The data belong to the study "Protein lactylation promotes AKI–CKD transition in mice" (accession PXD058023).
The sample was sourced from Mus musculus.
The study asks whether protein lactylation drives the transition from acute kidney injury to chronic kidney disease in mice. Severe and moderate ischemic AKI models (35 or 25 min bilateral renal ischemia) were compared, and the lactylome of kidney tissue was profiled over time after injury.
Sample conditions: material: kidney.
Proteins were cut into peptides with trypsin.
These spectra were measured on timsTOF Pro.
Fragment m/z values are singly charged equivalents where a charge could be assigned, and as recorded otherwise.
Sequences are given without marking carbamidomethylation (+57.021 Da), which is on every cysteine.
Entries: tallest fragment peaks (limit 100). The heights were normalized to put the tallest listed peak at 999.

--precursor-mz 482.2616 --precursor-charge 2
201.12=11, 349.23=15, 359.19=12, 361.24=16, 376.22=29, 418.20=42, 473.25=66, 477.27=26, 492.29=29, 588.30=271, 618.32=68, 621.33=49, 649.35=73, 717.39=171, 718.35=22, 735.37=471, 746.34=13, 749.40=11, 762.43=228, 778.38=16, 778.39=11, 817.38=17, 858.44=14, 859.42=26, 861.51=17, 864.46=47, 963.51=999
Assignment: VFVK(lac)AGDR
Confidence: weak, 40%
Competing matches: -
Observed mass: 962.509 Da
Annotation:
mz,ion
418.20,y4
618.32,y5
717.39,y6
359.19,y6^2+
864.46,y7